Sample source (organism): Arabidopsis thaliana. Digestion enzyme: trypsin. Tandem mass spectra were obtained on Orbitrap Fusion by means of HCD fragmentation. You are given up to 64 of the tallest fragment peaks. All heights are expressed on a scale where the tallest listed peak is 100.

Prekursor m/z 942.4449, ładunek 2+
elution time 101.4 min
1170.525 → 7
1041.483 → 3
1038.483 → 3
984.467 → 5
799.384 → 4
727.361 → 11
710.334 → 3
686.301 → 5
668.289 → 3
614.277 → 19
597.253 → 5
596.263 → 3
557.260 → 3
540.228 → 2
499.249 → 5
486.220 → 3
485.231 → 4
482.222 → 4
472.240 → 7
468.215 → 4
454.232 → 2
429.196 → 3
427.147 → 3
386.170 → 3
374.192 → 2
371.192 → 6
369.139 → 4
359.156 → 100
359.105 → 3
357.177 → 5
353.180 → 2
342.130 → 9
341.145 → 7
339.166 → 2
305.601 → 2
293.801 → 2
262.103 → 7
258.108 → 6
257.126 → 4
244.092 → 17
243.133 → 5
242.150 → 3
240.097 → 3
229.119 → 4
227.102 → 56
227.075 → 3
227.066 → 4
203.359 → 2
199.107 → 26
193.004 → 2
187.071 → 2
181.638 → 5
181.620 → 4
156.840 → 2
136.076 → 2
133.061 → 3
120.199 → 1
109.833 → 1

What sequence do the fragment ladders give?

Given a precursor m/z of 942.4449 and a charge of 2+, the neutral mass equals 1882.875 Da.

Take water plus a proton (19.018) as the start and read the y series from the C-terminus:
y1 133.061: +114.043 = N
y2 262.103: +129.042 = E
y3 359.156: +97.053 = P
y4 472.240: +113.084 = L/I
From the final y ion to the whole peptide (MH+): 1411.64 = residues left unassigned

In the b series, reading runs from the N-terminus and begins at a proton (1.007):
b2 229.119: +228.112 = perhaps D + L/I, or E + V, or M + P (order unknown)
b3 357.177: +128.058 = Q
b4 485.231: +128.054 = Q
b5 614.277: +129.046 = E
b6 727.361: +113.084 = L/I
b8 984.467: +257.106 = perhaps A + W, or E + Q (order unknown)
b9 1041.483: +57.016 = G
b10 1170.525: +129.042 = E

Between the cleavages of b 1170.525 and y 472.240, by the precursor mass: 242.12 = perhaps E + L/I, or K + N (order unknown)

These singly charged ions give only part of the sequence: <gap 228.112>QQEL<gap 257.106>GE<gap 242.12>LPEN. Leu and Ile weigh the same, so both are written L.

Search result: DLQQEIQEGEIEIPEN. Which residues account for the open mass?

228.112 = DL (calculated 228.111)
257.106 = QE (calculated 257.101)
242.12 = IE (calculated 242.127)
Total: 1882.880 Da calculated, 1882.875 Da from the precursor.

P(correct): 99%
Assigned peaks: y3 at 359.156, int. PE at 227.102, int. PE-28 at 199.107, b5 at 614.277, y2-18 at 244.092, b6 at 727.361, y3-17 at 342.130, y2 at 262.103, b10 at 1170.525, y3-18 at 341.145, y4 at 472.240, int. QEI at 371.192, int. QE at 258.108, int. EI at 243.133, b3 at 357.177, b8 at 984.467, int. LQQE at 499.249, b5-17 at 597.253, b4 at 485.231, int. QQ at 257.126, b2 at 229.119, b9 at 1041.483, int. EGEI at 429.196, int. QE-18 at 240.097, int. QQE at 386.170, b6-17 at 710.334, y1 at 133.061, int. LQ at 242.150, b5-18 at 596.263, int. QEI-18 at 353.180, int. EG at 187.071, y4-18 at 454.232, b3-18 at 339.166